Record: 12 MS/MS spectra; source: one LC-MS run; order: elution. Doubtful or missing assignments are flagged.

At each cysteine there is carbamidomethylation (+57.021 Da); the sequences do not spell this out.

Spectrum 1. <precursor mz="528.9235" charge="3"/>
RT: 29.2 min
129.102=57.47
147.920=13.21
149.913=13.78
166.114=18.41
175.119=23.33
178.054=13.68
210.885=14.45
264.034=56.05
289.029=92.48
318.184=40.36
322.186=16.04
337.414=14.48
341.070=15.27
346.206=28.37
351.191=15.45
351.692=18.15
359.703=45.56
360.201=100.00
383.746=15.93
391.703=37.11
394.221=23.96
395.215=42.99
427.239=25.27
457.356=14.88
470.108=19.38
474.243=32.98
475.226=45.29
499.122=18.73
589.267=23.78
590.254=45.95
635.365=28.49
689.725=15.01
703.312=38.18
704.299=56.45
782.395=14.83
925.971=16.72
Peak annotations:
mz,ion
175.119,y1 +R
360.201,y3 +GQ
475.226,y4 +N(+0.98)
590.254,y5 +D
704.299,y6 +N
394.221,b4
635.365,b6 +IQ
318.184,b6 2+
782.395,b7 +M(+15.99)
391.703,b7 2+
322.186,internal-AHI
Top hit: GKAHIQM(+15.99)VNDN(+0.98)GQR
Certainty: probable
Matched intensity: 39%
Bonds covered: 8 of 13
Residues whose order the peaks leave open: G1-H4, I5-Q6, G12-Q13

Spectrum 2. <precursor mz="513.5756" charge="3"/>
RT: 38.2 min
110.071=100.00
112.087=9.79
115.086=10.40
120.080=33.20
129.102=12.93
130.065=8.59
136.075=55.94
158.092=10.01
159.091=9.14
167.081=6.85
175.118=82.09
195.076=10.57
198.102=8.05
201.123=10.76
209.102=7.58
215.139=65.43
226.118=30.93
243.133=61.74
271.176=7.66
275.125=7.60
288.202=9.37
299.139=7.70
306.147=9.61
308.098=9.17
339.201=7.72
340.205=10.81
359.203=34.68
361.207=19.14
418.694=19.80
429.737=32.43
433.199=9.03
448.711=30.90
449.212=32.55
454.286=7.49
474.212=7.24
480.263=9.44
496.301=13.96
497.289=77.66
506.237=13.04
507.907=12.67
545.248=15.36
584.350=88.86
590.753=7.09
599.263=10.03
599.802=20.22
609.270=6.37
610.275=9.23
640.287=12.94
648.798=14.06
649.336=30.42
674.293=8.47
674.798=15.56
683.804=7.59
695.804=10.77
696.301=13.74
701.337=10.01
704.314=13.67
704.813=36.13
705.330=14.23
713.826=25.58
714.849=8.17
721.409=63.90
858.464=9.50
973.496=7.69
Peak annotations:
mz,ion
175.118,y1 +R
288.202,y2 +L
584.350,y5 +APQ
721.409,y6 +H
361.207,y6 2+
858.464,y7 +H
429.737,y7 2+
599.263,y9 2+ +WD(+37.95)
648.798,y10 2+ +V
243.133,b2 +IE
158.092,y1-NH3
271.176,y2-NH3
590.753,y9-NH3 2+
640.287,y10-NH3 2+
704.314,y11-H2O 2+
674.293,b11-NH3 2+
215.139,a2
209.102,internal-HA
226.118,internal-PQ
275.125,internal-HH
339.201,internal-PQL
110.071,Imm-H
112.087,Imm-R-NH3
159.091,Imm-W
Top hit: IEVWDHHAPQLR and a calcium ion in place of two protons (+37.947 Da), position not fixed by the fragments
Certainty: probable

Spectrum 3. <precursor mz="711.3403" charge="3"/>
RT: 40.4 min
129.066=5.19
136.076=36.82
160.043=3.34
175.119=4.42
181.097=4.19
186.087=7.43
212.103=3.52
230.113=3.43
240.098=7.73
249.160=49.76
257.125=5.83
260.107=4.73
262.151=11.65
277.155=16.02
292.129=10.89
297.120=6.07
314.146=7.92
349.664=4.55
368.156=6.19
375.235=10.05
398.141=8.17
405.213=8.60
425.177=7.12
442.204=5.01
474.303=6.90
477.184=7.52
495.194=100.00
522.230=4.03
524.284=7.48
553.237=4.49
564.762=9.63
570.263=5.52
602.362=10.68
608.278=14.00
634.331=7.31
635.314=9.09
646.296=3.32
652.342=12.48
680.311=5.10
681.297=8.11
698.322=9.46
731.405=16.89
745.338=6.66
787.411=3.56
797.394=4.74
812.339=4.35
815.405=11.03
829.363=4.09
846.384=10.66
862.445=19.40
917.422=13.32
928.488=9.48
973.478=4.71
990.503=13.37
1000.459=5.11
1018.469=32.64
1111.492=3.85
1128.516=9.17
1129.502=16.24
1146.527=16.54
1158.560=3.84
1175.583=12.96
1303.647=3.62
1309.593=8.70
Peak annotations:
mz,ion
175.119,y1 +R
262.151,y2 +S
375.235,y3 +I
474.303,y4 +V
602.362,y5 +Q
731.405,y6 +Q(+0.98)
862.445,y7 +M
990.503,y8 +Q
1175.583,y10 +GQ
1303.647,y11 +Q
257.125,b2 +QQ
442.204,b4 +QG
570.263,b5 +Q
698.322,b6 +Q
829.363,b7 +M
973.478,y8-NH3
1158.560,y10-NH3
240.098,b2-NH3
368.156,b3-NH3
425.177,b4-NH3
553.237,b5-NH3
680.311,b6-H2O
681.297,b6-NH3
812.339,b7-NH3
314.146,internal-QQG
Top hit: QQQGQQMQGQQMQ(+0.98)QVISR
Certainty: probable
Matched intensity: 29%
Bonds covered: 14 of 17
Residues whose order the peaks leave open: Q3-G4, G9-Q10

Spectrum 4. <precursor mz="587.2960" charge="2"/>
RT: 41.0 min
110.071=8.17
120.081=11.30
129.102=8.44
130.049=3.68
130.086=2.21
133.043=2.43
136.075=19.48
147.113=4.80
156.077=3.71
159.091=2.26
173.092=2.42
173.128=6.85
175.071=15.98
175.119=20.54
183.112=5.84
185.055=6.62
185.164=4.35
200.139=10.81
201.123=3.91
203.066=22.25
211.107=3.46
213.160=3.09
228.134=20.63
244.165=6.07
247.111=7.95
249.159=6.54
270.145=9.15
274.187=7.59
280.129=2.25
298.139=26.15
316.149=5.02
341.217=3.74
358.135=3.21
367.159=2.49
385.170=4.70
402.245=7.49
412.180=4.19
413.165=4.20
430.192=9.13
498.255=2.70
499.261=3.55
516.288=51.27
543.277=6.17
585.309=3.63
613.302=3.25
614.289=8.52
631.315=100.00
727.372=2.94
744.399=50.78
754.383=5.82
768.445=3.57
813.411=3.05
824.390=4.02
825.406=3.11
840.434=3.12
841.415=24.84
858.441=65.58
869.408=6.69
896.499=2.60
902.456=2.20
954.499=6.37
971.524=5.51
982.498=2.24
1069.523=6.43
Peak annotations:
mz,ion
175.119,y1 +R
274.187,y2 +V
402.245,y3 +Q
516.288,y4 +N
631.315,y5 +N(+0.98)
744.399,y6 +L
858.441,y7 +N
971.524,y8 +L
203.066,b2 +DS
316.149,b3 +L
430.192,b4 +N
543.277,b5 +L
499.261,y4-NH3
614.289,y5-NH3
727.372,y6-NH3
841.415,y7-NH3
954.499,y8-NH3
185.055,b2-H2O
298.139,b3-H2O
412.180,b4-H2O
413.165,b4-NH3
175.071,a2
173.128,internal-SL-CO
183.112,internal-SL-H2O
200.139,internal-LN-CO
201.123,internal-SL
228.134,internal-LN
341.217,internal-LNL
358.135,internal-N(+0.98)NQ
Top hit: DSLNLN(+0.98)NQVR
Certainty: confident
Matched intensity: 75%
Bonds covered: 8 of 9
Residues whose order the peaks leave open: D1-S2

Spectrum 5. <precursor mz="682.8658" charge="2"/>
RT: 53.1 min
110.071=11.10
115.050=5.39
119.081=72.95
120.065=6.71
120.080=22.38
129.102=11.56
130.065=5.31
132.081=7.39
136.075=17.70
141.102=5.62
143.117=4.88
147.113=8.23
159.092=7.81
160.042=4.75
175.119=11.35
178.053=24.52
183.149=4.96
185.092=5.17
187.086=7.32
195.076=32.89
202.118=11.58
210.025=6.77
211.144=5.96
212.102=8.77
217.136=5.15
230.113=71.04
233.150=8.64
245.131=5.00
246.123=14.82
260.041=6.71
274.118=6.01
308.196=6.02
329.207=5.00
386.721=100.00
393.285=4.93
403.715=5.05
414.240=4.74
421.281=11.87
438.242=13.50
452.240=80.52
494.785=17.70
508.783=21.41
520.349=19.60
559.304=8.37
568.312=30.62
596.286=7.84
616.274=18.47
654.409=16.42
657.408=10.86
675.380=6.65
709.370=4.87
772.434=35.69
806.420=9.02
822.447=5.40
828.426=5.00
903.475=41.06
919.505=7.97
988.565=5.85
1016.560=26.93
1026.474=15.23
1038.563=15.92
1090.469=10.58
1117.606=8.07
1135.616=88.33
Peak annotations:
mz,ion
120.065,y1 +T
233.150,y2 +L
616.274,y5 +HDM
828.426,y7 +IV
1038.563,y9 +PL
1135.616,y10 +P
568.312,y10 2+
230.113,b2 +TQ
1117.606,y10-H2O
559.304,y10-H2O 2+
212.102,b2-H2O
202.118,a2
308.196,internal-PPL
421.281,internal-PPLI
520.349,internal-PPLIV
657.408,internal-PPLIVH
675.380,internal-PLIVHD
110.071,Imm-H
Top hit: TQPPLIVHDMLT
Certainty: confident
Matched intensity: 32%
Bonds covered: 6 of 11
Peptide ends: one end was not made by the enzyme
Residues whose order the peaks leave open: T1-Q2, P4-L5, I6-V7, H8-M10

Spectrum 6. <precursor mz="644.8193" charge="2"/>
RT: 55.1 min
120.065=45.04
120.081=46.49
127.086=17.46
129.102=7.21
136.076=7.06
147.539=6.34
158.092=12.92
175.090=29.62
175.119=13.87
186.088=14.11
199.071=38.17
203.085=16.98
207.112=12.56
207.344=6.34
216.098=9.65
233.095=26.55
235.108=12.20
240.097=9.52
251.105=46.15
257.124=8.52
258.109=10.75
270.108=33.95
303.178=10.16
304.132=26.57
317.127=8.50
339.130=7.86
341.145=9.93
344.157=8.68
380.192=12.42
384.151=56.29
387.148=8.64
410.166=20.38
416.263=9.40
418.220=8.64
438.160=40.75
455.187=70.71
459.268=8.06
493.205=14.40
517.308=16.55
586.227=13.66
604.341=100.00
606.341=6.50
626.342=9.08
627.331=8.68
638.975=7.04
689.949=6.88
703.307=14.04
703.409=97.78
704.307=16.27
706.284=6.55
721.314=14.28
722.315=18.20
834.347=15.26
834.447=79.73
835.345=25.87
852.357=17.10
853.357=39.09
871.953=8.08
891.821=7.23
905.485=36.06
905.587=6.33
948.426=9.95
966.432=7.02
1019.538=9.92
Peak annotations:
mz,ion
175.119,y1 +R
303.178,y3 +AG
416.263,y4 +L
517.308,y5 +T
604.341,y6 +S
703.409,y7 +V
834.447,y8 +M
905.485,y9 +A
1019.538,y10 +N
199.071,b2 +TN(-17.03)
270.108,b3 +A
384.151,b4 +N
455.187,b5 +A
586.227,b6 +M
158.092,y1-NH3
438.160,b5-NH3
175.090,internal-AM-CO
186.088,internal-AN
203.085,internal-AM
257.124,internal-ANA
317.127,internal-NAM
Top hit: TN(-17.03)ANAMVSTLAGR
Certainty: likely

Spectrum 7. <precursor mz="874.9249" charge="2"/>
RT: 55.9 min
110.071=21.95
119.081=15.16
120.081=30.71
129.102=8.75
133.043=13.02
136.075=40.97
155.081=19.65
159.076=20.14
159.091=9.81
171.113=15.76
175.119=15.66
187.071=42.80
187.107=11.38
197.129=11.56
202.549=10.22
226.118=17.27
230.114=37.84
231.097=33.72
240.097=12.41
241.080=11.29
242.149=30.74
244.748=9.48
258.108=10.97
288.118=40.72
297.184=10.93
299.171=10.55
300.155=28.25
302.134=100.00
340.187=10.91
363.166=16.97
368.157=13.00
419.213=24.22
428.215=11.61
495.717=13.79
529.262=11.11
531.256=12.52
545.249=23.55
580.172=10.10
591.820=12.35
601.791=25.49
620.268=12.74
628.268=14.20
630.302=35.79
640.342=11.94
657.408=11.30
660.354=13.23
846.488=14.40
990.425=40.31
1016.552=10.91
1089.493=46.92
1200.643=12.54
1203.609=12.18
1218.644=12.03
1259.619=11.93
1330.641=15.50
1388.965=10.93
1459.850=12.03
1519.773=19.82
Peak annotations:
mz,ion
419.213,y4
660.354,y7 +LGA
363.166,b3 +YAQ
620.268,b5 +EQ
990.425,b11
1089.493,b12 +V
1330.641,b15 +LGA
231.097,y2-H2O
288.118,y3-H2O
529.262,y6-H2O
242.149,internal-LGA
299.171,internal-GAIG
300.155,internal-IGE
136.075,Imm-Y
Top hit: YAQEQGAGAGGVLGAIGET
Certainty: probable
Matched intensity: 32%
Bonds covered: 5 of 18
Peptide ends: one end was not made by the enzyme
Residues whose order the peaks leave open: Y1-Q3, E4-Q5, G6-G11, L13-A15, I16-T19

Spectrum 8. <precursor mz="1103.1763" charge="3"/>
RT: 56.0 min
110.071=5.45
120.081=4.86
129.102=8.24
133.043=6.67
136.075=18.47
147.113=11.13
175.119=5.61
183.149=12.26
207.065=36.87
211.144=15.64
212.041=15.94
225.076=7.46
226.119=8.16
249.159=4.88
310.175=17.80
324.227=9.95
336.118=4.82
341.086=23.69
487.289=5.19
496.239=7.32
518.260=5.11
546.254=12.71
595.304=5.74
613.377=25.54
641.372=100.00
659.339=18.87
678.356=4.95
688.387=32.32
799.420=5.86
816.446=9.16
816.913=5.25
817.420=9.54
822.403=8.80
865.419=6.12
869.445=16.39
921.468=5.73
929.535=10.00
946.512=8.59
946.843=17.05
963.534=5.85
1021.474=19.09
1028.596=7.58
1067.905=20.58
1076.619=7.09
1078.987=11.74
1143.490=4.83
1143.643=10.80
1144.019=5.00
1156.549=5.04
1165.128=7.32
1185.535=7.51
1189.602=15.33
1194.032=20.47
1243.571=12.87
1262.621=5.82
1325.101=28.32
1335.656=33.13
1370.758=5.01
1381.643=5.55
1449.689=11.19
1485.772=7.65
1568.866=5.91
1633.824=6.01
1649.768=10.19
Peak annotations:
mz,ion
147.113,y1 +K
310.175,y2 +Y
496.239,y4 +AD
1649.768,y14
1021.474,y18 2+
1078.987,y19 2+ +N(+0.98)
1194.032,y21 2+ +TE
1243.571,y22 2+ +V
1325.101,y23 2+ +Y
1381.643,y24 2+ +I
336.118,b3 +YGD
546.254,b5 +PL
659.339,b6 +I
822.403,b7 +Y
921.468,b8 +V
129.102,y1-H2O
1189.602,y10-H2O
595.304,y10-H2O 2+
518.260,a5
324.227,internal-PLI
487.289,internal-PLIY
120.081,Imm-F
136.075,Imm-Y
Top hit: YGDPLIYVTEN(+0.98)GFSTPSEENREQAIADYK
Certainty: probable
Matched intensity: 33%
Bonds covered: 11 of 28
Residues whose order the peaks leave open: Y1-D3, P4-L5, T9-E10, G12-T15, P16-I25, A26-D27

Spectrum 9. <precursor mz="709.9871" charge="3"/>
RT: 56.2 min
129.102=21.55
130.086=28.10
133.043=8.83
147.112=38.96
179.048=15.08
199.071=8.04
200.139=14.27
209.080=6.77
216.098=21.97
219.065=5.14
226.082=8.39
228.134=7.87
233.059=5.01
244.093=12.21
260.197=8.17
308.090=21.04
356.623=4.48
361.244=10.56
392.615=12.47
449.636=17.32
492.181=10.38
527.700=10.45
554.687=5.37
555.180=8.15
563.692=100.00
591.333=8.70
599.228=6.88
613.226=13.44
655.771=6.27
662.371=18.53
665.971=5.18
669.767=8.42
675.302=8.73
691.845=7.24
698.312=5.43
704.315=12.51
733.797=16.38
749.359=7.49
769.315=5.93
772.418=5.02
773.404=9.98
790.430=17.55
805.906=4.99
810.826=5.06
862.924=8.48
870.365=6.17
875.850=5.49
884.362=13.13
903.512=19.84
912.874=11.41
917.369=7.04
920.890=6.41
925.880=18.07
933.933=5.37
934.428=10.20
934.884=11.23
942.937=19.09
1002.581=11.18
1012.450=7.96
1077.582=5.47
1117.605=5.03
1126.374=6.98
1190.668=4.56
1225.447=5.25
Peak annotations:
mz,ion
147.112,y1 +K
260.197,y2 +I
361.244,y3 +T
591.333,y5 +TE
662.371,y6 +A
790.430,y7 +Q
903.512,y8 +L
1002.581,y9 +V
1117.605,y10 +D
749.359,y13 2+ +D(+37.95)NL
805.906,y14 2+ +L
862.924,y15 2+ +N
942.937,y16 2+ +C
244.093,b2 +NE
1126.374,b9
1225.447,b10 +V
129.102,y1-H2O
130.086,y1-NH3
772.418,y7-H2O
773.404,y7-NH3
933.933,y16-H2O 2+
934.428,y16-NH3 2+
226.082,b2-H2O
216.098,a2
704.315,parent-NH3 3+
133.043,Imm-C(cam)
Top hit: NECNLDNLDVLQATETIK with a calcium ion in place of two protons (+37.947 Da) (unlocalised)
Certainty: probable

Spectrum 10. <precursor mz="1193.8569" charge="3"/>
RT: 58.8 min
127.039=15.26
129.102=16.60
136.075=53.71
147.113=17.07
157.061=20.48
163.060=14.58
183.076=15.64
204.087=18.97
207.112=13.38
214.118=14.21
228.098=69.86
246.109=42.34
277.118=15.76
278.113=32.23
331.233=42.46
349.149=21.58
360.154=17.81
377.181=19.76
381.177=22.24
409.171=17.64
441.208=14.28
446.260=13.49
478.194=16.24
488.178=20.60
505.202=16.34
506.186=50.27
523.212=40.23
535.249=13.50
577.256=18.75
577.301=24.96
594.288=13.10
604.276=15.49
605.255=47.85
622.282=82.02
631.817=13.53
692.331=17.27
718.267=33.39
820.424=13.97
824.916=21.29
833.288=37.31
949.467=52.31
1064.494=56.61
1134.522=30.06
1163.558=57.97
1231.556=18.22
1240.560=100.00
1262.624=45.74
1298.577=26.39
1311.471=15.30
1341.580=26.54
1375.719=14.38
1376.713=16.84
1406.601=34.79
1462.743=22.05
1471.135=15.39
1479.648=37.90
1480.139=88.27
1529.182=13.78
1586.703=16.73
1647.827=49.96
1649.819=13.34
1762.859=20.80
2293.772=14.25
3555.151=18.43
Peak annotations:
mz,ion
147.113,y1 +K
331.233,y3 +AL
446.260,y4 +D
577.301,y5 +M
692.331,y6 +D
820.424,y7 +K
949.467,y8 +E
1064.494,y9 +D
1163.558,y10 +V
1262.624,y11 +V
631.817,y11 2+
1375.719,y12 +I
1462.743,y13 +S
1647.827,y15 +GQ
1762.859,y16 +N(+0.98)
1134.522,y20 2+
1240.560,y22 2+ +PD
1341.580,y24 2+ +SD
1479.648,y26 2+ +FE
1529.182,y27 2+ +V
246.109,b3 +SSA
409.171,b4 +Y
523.212,b5 +N
622.282,b6 +V
129.102,y1-H2O
1231.556,y22-H2O 2+
1471.135,y26-NH3 2+
157.061,b2-H2O
228.098,b3-H2O
505.202,b5-H2O
506.186,b5-NH3
604.276,b6-H2O
605.255,b6-NH3
381.177,a4
594.288,a6
214.118,internal-NV
277.118,internal-FE
278.113,internal-YN
349.149,internal-AYN
360.154,internal-PDF
377.181,internal-YNV
718.267,internal-PDFEND
136.075,Imm-Y
1376.713,y12 isotope
1480.139,y26 2+ isotope
Top hit: SSAYNVFESDPDFENDN(+0.98)GQSIVVDEKDMDALK
Certainty: probable
Matched intensity: 80%
Bonds covered: 21 of 31
Residues whose order the peaks leave open: S1-A3, F7-E8, S9-D10, P11-D12, F13-D16, G18-Q19, A30-L31

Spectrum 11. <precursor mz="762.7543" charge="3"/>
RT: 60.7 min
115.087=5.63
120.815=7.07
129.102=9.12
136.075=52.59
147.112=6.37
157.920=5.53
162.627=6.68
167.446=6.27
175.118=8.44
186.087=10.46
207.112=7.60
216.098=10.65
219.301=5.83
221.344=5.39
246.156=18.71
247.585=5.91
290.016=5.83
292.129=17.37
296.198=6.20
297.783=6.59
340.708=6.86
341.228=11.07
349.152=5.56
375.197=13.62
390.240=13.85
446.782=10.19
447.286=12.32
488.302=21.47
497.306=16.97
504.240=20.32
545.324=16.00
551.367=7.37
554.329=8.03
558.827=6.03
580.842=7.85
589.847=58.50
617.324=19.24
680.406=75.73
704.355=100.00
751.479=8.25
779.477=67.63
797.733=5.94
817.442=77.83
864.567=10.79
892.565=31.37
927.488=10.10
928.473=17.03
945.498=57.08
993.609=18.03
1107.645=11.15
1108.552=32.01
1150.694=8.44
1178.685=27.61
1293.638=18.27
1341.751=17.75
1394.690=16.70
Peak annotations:
mz,ion
175.118,y1 +R
246.156,y2 +A
375.197,y3 +E
504.240,y4 +E
617.324,y5 +L
704.355,y6 +S
817.442,y7 +I
945.498,y8 +Q
1108.552,y9 +Y
1293.638,y11 +NA
1394.690,y12 +T
341.228,b3 +RAL
551.367,b5 +PL
680.406,b6 +E
340.708,b6 2+
779.477,b7 +V
390.240,b7 2+
892.565,b8 +L
446.782,b8 2+
993.609,b9 +T
497.306,b9 2+
1107.645,b10 +N
554.329,b10 2+
1178.685,b11 +A
589.847,b11 2+
1341.751,b12 +Y
927.488,y8-H2O
928.473,y8-NH3
488.302,b9-H2O 2+
545.324,b10-H2O 2+
580.842,b11-H2O 2+
751.479,a7
864.567,a8
1150.694,a11
186.087,internal-NA
216.098,internal-TN
292.129,internal-YQ
349.152,internal-NAY
136.075,Imm-Y
Top hit: RALPLEVLTNAYQISLEEAR
Certainty: confident
Matched intensity: 89%
Bonds covered: 16 of 19
Peptide ends: one end was not made by the enzyme
Residues whose order the peaks leave open: R1-L3, P4-L5

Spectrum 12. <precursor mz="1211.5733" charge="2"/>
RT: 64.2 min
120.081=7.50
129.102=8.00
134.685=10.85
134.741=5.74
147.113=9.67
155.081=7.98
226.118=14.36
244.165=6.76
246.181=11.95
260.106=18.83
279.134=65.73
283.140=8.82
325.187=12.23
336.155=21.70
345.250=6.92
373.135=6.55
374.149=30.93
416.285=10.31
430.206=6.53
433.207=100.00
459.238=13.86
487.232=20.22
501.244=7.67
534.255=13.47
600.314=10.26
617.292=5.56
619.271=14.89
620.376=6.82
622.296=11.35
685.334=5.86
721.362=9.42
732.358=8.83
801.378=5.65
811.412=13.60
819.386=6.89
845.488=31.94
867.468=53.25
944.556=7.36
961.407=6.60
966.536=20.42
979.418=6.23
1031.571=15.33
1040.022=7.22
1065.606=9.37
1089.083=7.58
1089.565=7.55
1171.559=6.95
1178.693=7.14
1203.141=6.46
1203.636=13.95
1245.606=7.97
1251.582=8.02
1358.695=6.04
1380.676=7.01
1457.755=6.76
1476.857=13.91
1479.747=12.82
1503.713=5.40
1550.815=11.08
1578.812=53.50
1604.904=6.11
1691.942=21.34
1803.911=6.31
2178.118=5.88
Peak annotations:
mz,ion
260.106,b2 +VC
374.149,b3 +N
487.232,b4 +I
811.412,b7 +PQV
1171.559,b10 +SIC
819.386,b14-NH3 2+
459.238,a4
120.081,Imm-F
Top hit: VCNIPQVSICPFQ(-17.03)KTMP(+15.99)GPSY
Certainty: unlikely
Alternatives: VCNIPQVSICPFQ(-17.03)KTM(+15.99)PGPSY, unlikely

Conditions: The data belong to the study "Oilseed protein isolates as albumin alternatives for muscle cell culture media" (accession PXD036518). The study tests bulk oilseed protein isolates from rapeseed, cottonseed and soybean as cheap replacements for recombinant albumin in serum-free media for bovine muscle stem cells. The isolates were characterized by shotgun proteomics to relate their protein composition to their function in culture. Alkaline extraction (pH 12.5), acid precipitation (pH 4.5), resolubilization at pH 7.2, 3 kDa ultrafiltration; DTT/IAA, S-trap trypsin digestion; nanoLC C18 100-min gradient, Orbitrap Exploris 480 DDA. Sample details: organism: Brassica napus; material: rapeseed protein isolate; extract: alkaline extraction, acid precipitation, soluble at pH 7.2, ultrafiltration 3 kDa. Enzyme: trypsin. The peptide ions were fragmented by HCD; the mass spectrometer was Orbitrap Exploris 480.